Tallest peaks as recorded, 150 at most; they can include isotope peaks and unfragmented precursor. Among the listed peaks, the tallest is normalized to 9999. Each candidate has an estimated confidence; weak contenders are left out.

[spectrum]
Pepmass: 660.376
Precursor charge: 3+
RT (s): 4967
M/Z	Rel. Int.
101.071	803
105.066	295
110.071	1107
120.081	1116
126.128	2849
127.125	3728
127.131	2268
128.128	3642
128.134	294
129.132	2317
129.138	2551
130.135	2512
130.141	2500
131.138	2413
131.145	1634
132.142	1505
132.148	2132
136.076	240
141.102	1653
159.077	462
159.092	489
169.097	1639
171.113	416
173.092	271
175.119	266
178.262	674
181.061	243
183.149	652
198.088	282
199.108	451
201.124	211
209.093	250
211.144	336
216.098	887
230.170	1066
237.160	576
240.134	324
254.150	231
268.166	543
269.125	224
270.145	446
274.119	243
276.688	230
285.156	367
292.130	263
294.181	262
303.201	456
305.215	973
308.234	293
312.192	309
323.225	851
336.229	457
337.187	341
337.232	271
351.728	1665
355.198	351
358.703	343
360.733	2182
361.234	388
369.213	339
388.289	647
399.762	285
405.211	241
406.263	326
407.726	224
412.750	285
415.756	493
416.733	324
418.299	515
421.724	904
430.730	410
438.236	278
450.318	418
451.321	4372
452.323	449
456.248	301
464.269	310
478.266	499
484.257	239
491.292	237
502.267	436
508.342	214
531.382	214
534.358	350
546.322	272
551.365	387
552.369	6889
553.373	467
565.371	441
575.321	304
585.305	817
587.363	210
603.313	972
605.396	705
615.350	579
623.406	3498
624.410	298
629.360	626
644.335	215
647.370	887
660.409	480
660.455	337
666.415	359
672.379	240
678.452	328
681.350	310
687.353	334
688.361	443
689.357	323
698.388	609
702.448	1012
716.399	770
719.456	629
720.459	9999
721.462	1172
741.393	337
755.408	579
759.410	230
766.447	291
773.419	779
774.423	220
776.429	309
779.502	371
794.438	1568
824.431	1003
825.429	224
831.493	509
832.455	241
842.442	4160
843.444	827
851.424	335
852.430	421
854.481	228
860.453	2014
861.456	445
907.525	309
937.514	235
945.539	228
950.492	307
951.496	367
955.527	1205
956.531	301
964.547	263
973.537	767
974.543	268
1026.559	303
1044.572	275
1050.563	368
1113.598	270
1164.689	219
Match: TPIGSFLGSLASQPATK(+304.21) (confident)
Modifications: a TMTpro tag on K17; Elemental formula: C83[13C]7H148N20[15N]2O27; Explained intensity: 77%; Bonds covered: 14 of 16; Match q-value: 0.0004; Protein match: Acetyl-CoA acetyltransferase, mitochondrial (Acat1, Q8QZT1); Taxon: Mus musculus; Neutral mass: 1978.106 Da; Order not shown by the fragments: T1-P2, S12-Q13
Fragment assignments:
  101.071 imm. Q
  120.081 imm. F
  126.128 reporter ion
  127.125 reporter ion
  127.131 reporter ion
  128.128 reporter ion
  128.134 reporter ion
  129.132 reporter ion
  129.138 reporter ion
  130.135 reporter ion
  130.141 reporter ion
  131.138 reporter ion
  131.145 reporter ion
  132.142 reporter ion
  132.148 reporter ion
  141.102 internal-PA-CO
  159.077 internal-AS
  169.097 internal-PA
  171.113 a2
  173.092 internal-AT
  183.149 internal-PI-CO
  198.088 internal-SQ-H2O
  199.108 b2
  201.124 internal-SL
  211.144 internal-PI
  216.098 internal-SQ
  268.166 internal-PIG
  270.145 internal-PAT
  274.119 internal-GSF-H2O
  276.688 y2++
  292.130 internal-GSF
  294.181 b3-H2O
  303.201 y3-H2O++
  305.215 intact tag
  312.192 b3
  351.728 y4-H2O++
  355.198 internal-PIGS
  360.733 y4++
  361.234 y4++ iso1
  369.213 b4
  405.211 internal-IGSF
  415.756 y5-H2O++
  438.236 b5-H2O
  451.321 y1
  452.323 y1 iso1
  456.248 b5
  502.267 internal-PIGSF
  534.358 y2-H2O
  552.369 y2
  553.373 y2 iso1
  575.321 a6
  585.305 b6-H2O
  603.313 b6
  605.396 y3-H2O
  615.350 internal-PIGSFL
  623.406 y3
  624.410 y3 iso1
  698.388 b7-H2O
  702.448 y4-H2O
  716.399 b7
  720.459 y4
  721.462 y4 iso1
  755.408 b8-H2O
  773.419 b8
  774.423 b8 iso1
  831.493 y5-NH3
  832.455 a9
  842.442 b9-H2O
  843.444 b9-H2O iso1
  860.453 b9
  861.456 b9 iso1
  945.539 a10
  955.527 b10-H2O
  956.531 b10-H2O iso1
  973.537 b10
  974.543 b10 iso1
  1026.559 b11-H2O
  1044.572 b11
  1113.598 b12-H2O

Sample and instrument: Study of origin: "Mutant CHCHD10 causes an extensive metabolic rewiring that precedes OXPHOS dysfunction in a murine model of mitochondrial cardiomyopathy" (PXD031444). The sample was taken from Mus musculus. The study asks how mutant CHCHD10 drives metabolic rewiring and the mitochondrial integrated stress response in the heart before bioenergetic failure. Heart tissue from CHCHD10 knock-in mutant mice and wild-type controls was profiled by proteomics. Sample details: material: heart. The enzyme used for digestion was trypsin. Instrument: Orbitrap Fusion Lumos, HCD.